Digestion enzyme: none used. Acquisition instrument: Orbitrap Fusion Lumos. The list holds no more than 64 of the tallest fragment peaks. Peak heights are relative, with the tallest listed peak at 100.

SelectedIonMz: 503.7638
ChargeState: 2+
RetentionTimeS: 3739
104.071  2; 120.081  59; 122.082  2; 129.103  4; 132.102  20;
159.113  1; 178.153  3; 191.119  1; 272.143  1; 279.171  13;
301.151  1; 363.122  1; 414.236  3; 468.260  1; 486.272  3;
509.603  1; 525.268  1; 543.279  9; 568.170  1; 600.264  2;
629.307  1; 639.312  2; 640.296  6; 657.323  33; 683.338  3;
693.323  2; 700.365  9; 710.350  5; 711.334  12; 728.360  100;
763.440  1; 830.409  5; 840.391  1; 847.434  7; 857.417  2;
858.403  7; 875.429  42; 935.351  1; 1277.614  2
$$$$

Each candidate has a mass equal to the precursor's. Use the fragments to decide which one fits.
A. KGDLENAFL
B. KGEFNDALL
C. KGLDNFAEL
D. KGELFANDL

Answer A: KGDLENAFL.

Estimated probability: 0.99
Fragment assignments:
728.360: b7
120.081: imm F
875.429: b8
657.323: b6
132.102: y1
279.171: y2
711.334: b7-NH3
543.279: b5
700.365: a7
847.434: a8
858.403: b8-NH3
640.296: b6-NH3
710.350: b7-H2O
414.236: b4
857.417: b8-H2O
639.312: b6-H2O
272.143: b5²⁺
301.151: b3
525.268: b5-H2O